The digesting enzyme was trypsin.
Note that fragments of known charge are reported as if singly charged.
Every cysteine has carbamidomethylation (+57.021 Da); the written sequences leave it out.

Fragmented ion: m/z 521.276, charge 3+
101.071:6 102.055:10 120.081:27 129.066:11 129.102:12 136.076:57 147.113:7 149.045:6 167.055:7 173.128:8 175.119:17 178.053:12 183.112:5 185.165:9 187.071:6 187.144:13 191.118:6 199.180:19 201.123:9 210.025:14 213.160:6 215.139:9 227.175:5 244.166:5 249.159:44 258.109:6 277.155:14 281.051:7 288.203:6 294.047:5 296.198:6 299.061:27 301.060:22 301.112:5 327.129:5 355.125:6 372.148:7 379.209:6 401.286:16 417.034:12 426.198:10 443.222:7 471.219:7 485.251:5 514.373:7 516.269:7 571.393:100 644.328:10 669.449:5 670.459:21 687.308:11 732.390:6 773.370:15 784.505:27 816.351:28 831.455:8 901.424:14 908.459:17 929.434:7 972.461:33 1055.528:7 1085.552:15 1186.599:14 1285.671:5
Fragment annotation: 101.071 imm Q | 102.055 imm E | 120.081 imm F | 136.076 imm Y | 175.119 y1 | 249.159 a2 | 277.155 b2 | 379.209 y3 | 516.269 y4 | 644.328 y5 | 773.370 y6 | 901.424 y7 | 972.461 y8 | 1085.552 y9 | 1186.599 y10 | 1285.671 y11
Call: YIVTLAQEQHFGR (0.99)
Mods: none
Calculated monoisotopic mass: 1560.8049 Da
Backbone bonds with an ion: 10 of 12
Stretches of unproven order: Y1-I2, F11-G12